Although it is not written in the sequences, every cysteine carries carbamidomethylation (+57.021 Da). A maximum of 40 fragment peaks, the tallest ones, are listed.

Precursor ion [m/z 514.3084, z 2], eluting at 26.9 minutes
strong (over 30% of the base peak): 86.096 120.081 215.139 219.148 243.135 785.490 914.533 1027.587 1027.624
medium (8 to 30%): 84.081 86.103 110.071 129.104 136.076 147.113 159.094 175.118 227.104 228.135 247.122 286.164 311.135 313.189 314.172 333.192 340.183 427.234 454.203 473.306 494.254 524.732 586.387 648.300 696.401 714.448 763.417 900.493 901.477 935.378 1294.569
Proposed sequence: IEAQLNIVK
Estimated probability: 99%
Next best: none found
Modifications: none
Interpreted peaks: 84.081 is immonium K-NH3 | 86.096 is immonium L/I | 129.104 is y1-H2O | 147.113 is y1 | 215.139 is a2 | 243.135 is b2 | 313.189 is AQL internal | 314.172 is b3 | 427.234 is AQLN internal | 473.306 is y4 | 586.387 is y5 | 714.448 is y6 | 785.490 is y7 | 914.533 is y8

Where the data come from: Organism of origin: Schistosoma haematobium. First in-depth proteomic characterisation of Schistosoma haematobium extracts that interact with the host: adult excretory/secretory products, adult tegument, egg excretory/secretory products and soluble egg antigens. Adult ES, tegument and egg ES were fractionated by OFFGEL electrophoresis into 24 fractions per replicate, while soluble egg antigen samples were digested in solution; numbers of replicates differ between extracts. Recorded for this sample: run type: fraction series; strain: Egyptian strain; extract: OFFGEL fraction, trypsin digest; fraction: 10. The proteins were cleaved with trypsin. The instrument was TripleTOF 5600.